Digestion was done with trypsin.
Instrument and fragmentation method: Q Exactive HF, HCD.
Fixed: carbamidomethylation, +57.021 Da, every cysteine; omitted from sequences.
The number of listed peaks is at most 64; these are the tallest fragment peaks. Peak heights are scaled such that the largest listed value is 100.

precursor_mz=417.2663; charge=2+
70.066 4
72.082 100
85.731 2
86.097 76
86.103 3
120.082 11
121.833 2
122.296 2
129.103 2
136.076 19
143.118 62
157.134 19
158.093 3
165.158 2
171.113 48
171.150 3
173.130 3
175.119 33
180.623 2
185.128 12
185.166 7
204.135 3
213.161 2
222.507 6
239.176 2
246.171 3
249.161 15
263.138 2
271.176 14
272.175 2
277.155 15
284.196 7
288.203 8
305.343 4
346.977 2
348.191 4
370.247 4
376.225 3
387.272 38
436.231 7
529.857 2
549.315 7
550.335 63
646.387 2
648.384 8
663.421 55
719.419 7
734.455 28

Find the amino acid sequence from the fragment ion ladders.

The precursor, m/z 417.2663 with charge state 2+, has neutral mass 832.518 Da.

Beginning at water plus a proton (19.018), read the y ions from the C-terminus:
y1 175.119: +156.101 = R
y2 288.203: +113.084 = L/I
y3 387.272: +99.069 = V
y4 550.335: +163.063 = Y
y5 663.421: +113.086 = L/I
y6 734.455: +71.034 = A
From the last y ion to the intact peptide (MH+): 99.07 = V

b ions, from the N-terminus, starting at a proton (1.007):
b2 171.113: +170.106 = a mass that would fit A + V, or G + L/I
b3 284.196: +113.083 = L/I

The peptide comes out as VALYVLR, calculated mass 832.517 Da. The ladders do not distinguish L from I.

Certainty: 99%
Peak annotations:
175.119,y1
288.203,y2
387.272,y3
550.335,y4
663.421,y5
734.455,y6
171.113,b2
284.196,b3
158.093,y1-NH3
271.176,y2-NH3
370.247,y3-NH3
646.387,y5-NH3
143.118,a2
157.134,internal-AL-CO
185.128,internal-AL
185.166,internal-VL-CO
213.161,internal-VL
249.161,internal-LY-CO
263.138,internal-YV
277.155,internal-LY
348.191,internal-ALY
376.225,internal-LYV
72.082,immonium V
86.097,immonium L/I
136.076,immonium Y